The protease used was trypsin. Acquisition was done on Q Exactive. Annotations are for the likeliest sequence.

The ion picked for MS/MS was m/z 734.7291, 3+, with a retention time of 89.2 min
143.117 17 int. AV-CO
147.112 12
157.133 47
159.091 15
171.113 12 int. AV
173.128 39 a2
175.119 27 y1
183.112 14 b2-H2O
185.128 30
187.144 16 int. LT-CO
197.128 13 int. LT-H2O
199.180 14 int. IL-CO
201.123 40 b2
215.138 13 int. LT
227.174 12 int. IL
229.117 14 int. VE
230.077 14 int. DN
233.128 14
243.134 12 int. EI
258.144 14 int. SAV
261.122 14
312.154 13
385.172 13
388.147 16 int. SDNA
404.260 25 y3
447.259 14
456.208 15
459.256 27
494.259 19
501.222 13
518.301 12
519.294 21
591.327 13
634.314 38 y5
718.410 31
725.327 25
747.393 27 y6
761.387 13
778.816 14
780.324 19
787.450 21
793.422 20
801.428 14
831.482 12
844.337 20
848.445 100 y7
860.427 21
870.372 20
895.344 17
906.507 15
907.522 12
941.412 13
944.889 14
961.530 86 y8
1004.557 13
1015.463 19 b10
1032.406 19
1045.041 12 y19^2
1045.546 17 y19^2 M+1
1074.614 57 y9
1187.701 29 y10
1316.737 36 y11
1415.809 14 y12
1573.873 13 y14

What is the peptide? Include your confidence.
1. LSDNAQSAVEILLTIDDTKR (90%)